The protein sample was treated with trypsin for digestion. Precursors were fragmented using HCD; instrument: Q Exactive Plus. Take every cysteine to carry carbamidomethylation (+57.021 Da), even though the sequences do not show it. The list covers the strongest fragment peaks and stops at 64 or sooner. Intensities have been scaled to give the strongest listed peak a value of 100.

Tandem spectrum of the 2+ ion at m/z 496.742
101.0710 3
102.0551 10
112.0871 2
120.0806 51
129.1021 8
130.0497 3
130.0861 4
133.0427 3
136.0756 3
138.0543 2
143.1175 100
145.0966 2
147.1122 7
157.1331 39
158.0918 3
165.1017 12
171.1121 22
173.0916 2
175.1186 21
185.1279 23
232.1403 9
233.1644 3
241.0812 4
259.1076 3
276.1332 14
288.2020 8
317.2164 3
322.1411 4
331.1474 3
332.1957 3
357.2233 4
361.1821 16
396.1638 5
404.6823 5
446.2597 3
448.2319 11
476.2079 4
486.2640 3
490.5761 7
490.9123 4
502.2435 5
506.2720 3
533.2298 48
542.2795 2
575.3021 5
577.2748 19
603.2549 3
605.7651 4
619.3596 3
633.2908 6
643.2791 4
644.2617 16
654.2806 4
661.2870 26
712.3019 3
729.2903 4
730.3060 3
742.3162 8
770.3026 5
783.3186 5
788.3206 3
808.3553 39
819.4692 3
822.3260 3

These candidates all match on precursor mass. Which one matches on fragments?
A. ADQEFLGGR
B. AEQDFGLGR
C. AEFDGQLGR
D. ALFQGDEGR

Candidate D: ALFQGDEGR. Matches among the b and y ions: 2 for A, 2 for B, 2 for C and 11 for D.

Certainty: 99%
Identified fragments:
| m/z | ion |
|---|---|
| 120.0806 | immonium F |
| 533.2298 | y5 |
| 157.1331 | a2 |
| 808.3553 | y7 |
| 661.2870 | y6 |
| 185.1279 | b2 |
| 175.1186 | y1 |
| 361.1821 | y3 |
| 644.2617 | y6-17 |
| 276.1332 | int(FQ) |
| 102.0551 | immonium E |
| 232.1403 | y2 |
| 404.6823 | y7^2 |
| 396.1638 | y7-17^2 |
| 322.1411 | y6-18^2 |
| 643.2791 | y6-18 |
| 476.2079 | y4 |
| 158.0918 | y1-17 |
| 331.1474 | y6^2 |
| 332.1957 | b3 |
| 101.0710 | immonium Q |
| 112.0871 | immonium R-17 |